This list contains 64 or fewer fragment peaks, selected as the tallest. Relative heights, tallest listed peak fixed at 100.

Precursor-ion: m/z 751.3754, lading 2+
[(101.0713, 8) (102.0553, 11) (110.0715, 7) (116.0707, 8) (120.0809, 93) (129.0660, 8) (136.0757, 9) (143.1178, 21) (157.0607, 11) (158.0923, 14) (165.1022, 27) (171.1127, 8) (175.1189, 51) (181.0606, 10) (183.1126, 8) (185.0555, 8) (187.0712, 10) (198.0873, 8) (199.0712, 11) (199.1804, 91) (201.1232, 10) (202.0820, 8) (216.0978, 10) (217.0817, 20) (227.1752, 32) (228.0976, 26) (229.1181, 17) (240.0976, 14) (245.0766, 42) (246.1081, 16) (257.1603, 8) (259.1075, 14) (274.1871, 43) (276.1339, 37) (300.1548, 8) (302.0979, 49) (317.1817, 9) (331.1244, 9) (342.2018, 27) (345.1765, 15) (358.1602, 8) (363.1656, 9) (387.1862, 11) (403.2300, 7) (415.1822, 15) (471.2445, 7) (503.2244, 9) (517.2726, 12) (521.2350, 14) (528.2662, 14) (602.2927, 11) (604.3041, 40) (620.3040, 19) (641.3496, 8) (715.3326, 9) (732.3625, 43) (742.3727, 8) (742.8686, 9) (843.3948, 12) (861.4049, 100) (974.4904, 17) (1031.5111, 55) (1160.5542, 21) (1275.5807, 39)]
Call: LLDEGIEQSNEVR [99%]
Modified residues: none
Molecular formula: C62H104N18O25
Monoisotopic mass: 1500.7420 Da
Precursor mass error: -3.8 ppm
Bonds covered: 11 of 12
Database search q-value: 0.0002
Protein match: BMA-SPC-1 (Bma-spc-1, A0A0H5S2L4)
Residues: 444-456
Order not shown by the fragments: none
Assignments: 175.1189: y1 | 274.1871: y2 | 403.2300: y3 | 517.2726: y4 | 604.3041: y5 | 732.3625: y6 | 861.4049: y7 | 974.4904: y8 | 1031.5111: y9 | 1160.5542: y10 | 1275.5807: y11 | 227.1752: b2 | 342.2018: b3 | 471.2445: b4 | 528.2662: b5 | 641.3496: b6 | 158.0923: y1-NH3 | 257.1603: y2-NH3 | 715.3326: y6-NH3 | 843.3948: y7-H2O | 199.1804: a2 | 742.3727: precursor-H2O²⁺ | 742.8686: precursor-NH3²⁺ | 143.1178: internal-GI-CO | 171.1127: internal-GI | 187.0712: internal-EG | 198.0873: internal-QS-H2O | 201.1232: internal-LD-CO | 202.0820: internal-SN | 216.0978: internal-QS | 217.0817: internal-DE-CO | 229.1181: internal-LD | 245.0766: internal-DE | 300.1548: internal-EGI | 302.0979: internal-DEG | 331.1244: internal-SNE | 358.1602: internal-LDE | 415.1822: internal-LDEG | 101.0713: imm Q | 102.0553: imm E

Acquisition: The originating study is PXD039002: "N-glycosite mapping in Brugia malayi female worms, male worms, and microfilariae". Taxon: Brugia malayi. Experimental condition: material: microfilariae; time: microfilariae; treatment: PNGase F deglycosylation in 18O water; extract: total tryptic peptides (no enrichment). Digestion of the proteins employed trypsin. The spectra come from Q Exactive, and fragmentation was by HCD.